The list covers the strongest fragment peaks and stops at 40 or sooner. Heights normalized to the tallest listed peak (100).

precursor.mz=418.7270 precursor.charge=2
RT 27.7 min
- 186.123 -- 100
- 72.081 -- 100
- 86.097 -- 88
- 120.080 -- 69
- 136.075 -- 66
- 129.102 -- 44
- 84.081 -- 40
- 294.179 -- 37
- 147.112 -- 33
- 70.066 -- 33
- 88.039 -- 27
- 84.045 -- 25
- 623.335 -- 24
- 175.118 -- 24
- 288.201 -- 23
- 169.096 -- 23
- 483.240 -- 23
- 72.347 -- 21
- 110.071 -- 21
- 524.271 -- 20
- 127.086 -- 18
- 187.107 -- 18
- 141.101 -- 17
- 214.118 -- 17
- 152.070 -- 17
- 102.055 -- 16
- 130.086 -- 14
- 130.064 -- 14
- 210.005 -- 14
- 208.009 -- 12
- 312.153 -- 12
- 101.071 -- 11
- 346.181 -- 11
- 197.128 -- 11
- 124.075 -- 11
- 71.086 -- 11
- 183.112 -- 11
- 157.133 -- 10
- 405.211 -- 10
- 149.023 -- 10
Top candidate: NVVTEFK (confidence 99%)
Molecular formula: C38H61N9O12
Precursor mass error: -5.4 ppm
Explained intensity: 50%
Cleavages seen: 4 of 6
Protein match: Glycosyltransferase 2-like domain-containing protein (NITMOv2_3506, A0A0K2GG16)
Protein positions: 52-58
Species: Nitrospira moscoviensis
Annotated peaks:
- 186.123 -- 100 a2
- 72.081 -- 100 Imm-V
- 86.097 -- 88 ?
- 120.080 -- 69 Imm-F
- 136.075 -- 66 ?
- 129.102 -- 44 y1-H2O
- 84.081 -- 40 Imm-K-NH3
- 294.179 -- 37 y2
- 147.112 -- 33 y1
- 70.066 -- 33 ?
- 88.039 -- 27 ?
- 84.045 -- 25 Imm-E-H2O
- 623.335 -- 24 y5
- 175.118 -- 24 ?
- 288.201 -- 23 ?
- 169.096 -- 23 ?
- 483.240 -- 23 ?
- 72.347 -- 21 ?
- 110.071 -- 21 ?
- 524.271 -- 20 y4
- 127.086 -- 18 ?
- 187.107 -- 18 ?
- 141.101 -- 17 ?
- 214.118 -- 17 b2
- 152.070 -- 17 ?
- 102.055 -- 16 Imm-E
- 130.086 -- 14 y1-NH3
- 130.064 -- 14 ?
- 210.005 -- 14 ?
- 208.009 -- 12 ?
- 312.153 -- 12 ?
- 101.071 -- 11 ?
- 346.181 -- 11 ?
- 197.128 -- 11 ?
- 124.075 -- 11 ?
- 71.086 -- 11 ?
- 183.112 -- 11 ?
- 157.133 -- 10 ?
- 405.211 -- 10 y3-H2O
- 149.023 -- 10 ?

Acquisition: The specimen is from Nitrospira moscoviensis. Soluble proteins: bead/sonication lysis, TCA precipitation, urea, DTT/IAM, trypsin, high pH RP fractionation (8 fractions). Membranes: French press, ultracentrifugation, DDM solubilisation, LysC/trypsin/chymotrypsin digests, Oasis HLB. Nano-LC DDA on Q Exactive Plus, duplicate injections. Sample conditions: run type: fraction series; strain: M-1; genome: NZ_CP011801.1; material: cells; medium: NOB mineral salts medium with nitrite; setting: membrane bioreactor, steady state; extract: soluble protein fraction, high pH reversed-phase fractionated; fraction: high pH fraction 2. Digestion of the proteins employed trypsin.